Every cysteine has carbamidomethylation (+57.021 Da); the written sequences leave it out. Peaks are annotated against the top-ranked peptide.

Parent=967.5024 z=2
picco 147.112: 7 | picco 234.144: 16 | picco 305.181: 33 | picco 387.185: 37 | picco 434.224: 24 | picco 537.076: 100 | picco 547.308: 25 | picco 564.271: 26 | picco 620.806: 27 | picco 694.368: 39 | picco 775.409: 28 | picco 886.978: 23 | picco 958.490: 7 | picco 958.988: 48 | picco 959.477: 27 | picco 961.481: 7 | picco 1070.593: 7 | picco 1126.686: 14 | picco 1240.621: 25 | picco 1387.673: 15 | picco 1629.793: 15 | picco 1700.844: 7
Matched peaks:
y1 +K	147.112
y2 +S	234.144
y3 +A	305.181
y4 +E	434.224
y5 +L	547.308
y6 +F	694.368
b10^2	564.271
b11 +L	1240.621
b11^2	620.806
b12 +F	1387.673
b14 +LE	1629.793
b15 +A	1700.844
p-H2O^2	958.490
p-NH3^2	958.988
Shortlist: {"REATAEQVNQLFLEASK": "90%"}
PTMs: none
Elemental formula: C83H136N24O29
Precursor mass error: -0.1 ppm
Share of listed intensity explained: 56%
Backbone bonds with an ion: 7 of 16
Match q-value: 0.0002
Species: Pseudomonas putida
Residues whose order the peaks leave open: R1-Q10

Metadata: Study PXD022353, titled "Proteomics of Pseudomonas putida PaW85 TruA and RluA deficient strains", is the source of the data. This sample is of Pseudomonas putida KT2440 origin. The sample: strain: PaW85 (KT2440 isogenic); material: whole cells; genotype: wild type; medium: M9 glucose + casamino acids; time: mid-log phase. enzyme=trypsin. The instrument used was LTQ Orbitrap XL.